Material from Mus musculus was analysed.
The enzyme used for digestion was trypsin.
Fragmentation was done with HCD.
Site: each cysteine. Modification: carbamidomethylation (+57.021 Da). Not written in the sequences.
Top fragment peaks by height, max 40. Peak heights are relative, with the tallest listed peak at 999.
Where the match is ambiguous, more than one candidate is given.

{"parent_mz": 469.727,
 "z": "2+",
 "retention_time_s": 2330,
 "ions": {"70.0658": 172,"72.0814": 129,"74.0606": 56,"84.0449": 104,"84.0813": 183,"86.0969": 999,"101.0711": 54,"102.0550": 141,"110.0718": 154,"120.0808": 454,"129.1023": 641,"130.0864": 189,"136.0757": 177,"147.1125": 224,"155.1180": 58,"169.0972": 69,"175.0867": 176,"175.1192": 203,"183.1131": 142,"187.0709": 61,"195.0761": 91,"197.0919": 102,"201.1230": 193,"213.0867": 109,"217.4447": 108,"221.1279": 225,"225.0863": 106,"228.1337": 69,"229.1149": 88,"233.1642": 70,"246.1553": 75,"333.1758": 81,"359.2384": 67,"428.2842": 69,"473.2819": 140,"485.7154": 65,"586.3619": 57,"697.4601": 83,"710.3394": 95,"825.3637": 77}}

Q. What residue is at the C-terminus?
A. That is lysine (K).

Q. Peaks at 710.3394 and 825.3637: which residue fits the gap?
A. Gap: 115.0243 | Match: aspartate (D) | Residue mass: 115.0269

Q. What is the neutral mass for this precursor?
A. A neutral mass of 937.439 Da follows from (m/z − 1.00728) × 2.

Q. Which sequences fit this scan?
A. LDFTEGEK (prob. 0.95)

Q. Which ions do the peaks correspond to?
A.
147.1125	y1
333.1758	y3
710.3394	y6
825.3637	y7
229.1149	b2
129.1023	y1-H2O
130.0864	y1-NH3
201.1230	a2
74.0606	immonium T
84.0449	immonium E-H2O
84.0813	immonium K-NH3
86.0969	immonium L/I
102.0550	immonium E
120.0808	immonium F

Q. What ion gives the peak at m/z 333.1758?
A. m/z 333.1758 corresponds to y3, i.e. the last 3 residues (GEK), charge 1+.

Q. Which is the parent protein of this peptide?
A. Carboxylic ester hydrolase (Ces2b, Q6PDB7), residues 471 to 478.

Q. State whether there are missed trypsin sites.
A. No.